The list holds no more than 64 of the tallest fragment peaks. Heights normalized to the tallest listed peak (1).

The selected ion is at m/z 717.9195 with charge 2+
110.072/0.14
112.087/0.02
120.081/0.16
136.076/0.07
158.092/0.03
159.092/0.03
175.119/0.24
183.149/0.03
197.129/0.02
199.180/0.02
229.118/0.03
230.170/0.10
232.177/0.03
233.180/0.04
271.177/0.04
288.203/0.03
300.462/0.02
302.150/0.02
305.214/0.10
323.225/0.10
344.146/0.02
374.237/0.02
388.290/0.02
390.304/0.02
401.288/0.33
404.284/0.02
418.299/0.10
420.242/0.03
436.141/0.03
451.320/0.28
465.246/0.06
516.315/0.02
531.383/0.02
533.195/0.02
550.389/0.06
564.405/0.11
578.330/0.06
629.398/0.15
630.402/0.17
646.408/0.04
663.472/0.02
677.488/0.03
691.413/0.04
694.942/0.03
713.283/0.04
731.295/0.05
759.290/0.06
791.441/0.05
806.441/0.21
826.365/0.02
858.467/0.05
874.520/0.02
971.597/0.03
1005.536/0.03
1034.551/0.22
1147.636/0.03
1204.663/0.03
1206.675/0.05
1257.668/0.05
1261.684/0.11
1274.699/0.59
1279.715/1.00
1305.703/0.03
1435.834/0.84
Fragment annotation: imm(R-NH3) at 112.09, y1-NH3 at 158.09, y1 at 175.12, y2-NH3 at 271.18, y2 at 288.20, tag ion at 305.21, internal-DID at 344.15, y3 at 401.29, b1 at 465.25, y4 at 516.32, b2 at 578.33, y5 at 629.40, b3 at 691.41, b4 at 806.44, b6 at 1034.55, b7 at 1147.64
Candidate peptides: {"[TMTpro]-C[Carbamidomethyl]LLDIDILR": "99%"}
Formula: C57[13C]7H112N14[15N]2O18S; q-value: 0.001; Precursor neutral mass: 1433.824 Da; Residues the ladder does not order: none

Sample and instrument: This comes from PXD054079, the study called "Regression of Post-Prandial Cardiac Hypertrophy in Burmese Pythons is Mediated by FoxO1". The sample was obtained from Python bivittatus. Recorded for this sample: material: heart ventricle tissue; mixed: pooled feeding timepoints (TMT multiplex). Proteolytic enzyme: trypsin. Source instrument: Q Exactive HF-X. Where isotope peaks gave a fragment's charge, it was converted to its singly charged m/z.